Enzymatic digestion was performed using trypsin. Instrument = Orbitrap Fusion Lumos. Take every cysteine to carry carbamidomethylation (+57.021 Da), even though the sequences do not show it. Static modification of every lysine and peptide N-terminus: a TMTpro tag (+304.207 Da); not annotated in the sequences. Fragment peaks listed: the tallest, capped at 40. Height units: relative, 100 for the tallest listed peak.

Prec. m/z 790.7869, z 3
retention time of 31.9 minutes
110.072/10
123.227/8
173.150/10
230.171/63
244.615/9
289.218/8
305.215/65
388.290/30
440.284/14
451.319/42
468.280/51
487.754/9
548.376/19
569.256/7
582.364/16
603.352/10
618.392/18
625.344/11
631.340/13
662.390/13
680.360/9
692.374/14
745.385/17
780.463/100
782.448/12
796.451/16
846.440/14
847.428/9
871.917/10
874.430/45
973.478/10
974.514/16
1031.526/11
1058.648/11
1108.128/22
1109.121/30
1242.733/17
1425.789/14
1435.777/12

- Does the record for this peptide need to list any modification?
  No modifications to list.

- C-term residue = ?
  K, lysine.

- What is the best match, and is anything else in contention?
  YYNEVGQKPTMK (prob. 99%)

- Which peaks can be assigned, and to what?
  y4 780.463
intact tag 305.215
b1 468.280
b4 874.430
y1 451.319
internal GQK 618.392
b3 745.385
y2 582.364
a1 440.284
y6-NH3++ 662.390
b2 631.340
a2 603.352
b5 973.478

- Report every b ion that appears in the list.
  b1, b2, b3, b4 and b5.

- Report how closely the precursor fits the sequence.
  Since the calculated m/z is 790.7818, the error works out to +6.5 ppm.

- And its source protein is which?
  Ferrochelatase, mitochondrial (Fech, P22315), residues 208 to 219.